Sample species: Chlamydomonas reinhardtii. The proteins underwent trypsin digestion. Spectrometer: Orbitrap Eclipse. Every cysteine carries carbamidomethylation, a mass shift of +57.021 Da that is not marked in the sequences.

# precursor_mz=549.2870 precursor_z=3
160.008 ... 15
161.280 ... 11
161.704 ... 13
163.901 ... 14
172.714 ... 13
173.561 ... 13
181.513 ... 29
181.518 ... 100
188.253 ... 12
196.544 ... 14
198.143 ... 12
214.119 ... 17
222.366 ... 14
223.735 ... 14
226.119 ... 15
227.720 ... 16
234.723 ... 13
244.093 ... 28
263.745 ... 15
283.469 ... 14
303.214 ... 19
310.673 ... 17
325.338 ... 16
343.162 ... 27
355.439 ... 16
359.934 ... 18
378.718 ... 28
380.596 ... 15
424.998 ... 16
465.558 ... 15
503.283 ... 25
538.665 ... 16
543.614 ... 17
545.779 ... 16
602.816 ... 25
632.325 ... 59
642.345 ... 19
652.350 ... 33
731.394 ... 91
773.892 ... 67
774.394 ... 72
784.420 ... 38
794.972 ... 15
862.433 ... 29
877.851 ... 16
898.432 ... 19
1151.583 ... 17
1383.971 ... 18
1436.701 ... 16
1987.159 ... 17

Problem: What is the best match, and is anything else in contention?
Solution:
1. VNEVKDVMVENIEK, 99%

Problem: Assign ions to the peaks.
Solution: y(6) at 731.394 | y(13)++ 13C at 774.394 | y(13)++ at 773.892 | y(5) at 632.325 | b(7) at 784.420 | y(11)++ at 652.350 | y(7) at 862.433 | b(3) at 343.162 | y(10)++ at 602.816 | y(4) at 503.283 | b(8)-NH3 at 898.432 | b(2) at 214.119 | precursor-NH3+++ at 543.614

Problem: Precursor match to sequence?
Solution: With a calculated m/z of 549.2870, the error comes to -0.1 ppm.

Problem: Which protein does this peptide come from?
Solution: Uncharacterized protein (CHLRE_04g225900v5, A8IT75), residues 134 to 147.

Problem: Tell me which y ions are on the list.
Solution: y4, y5, y6, y7, y10, y11 and y13.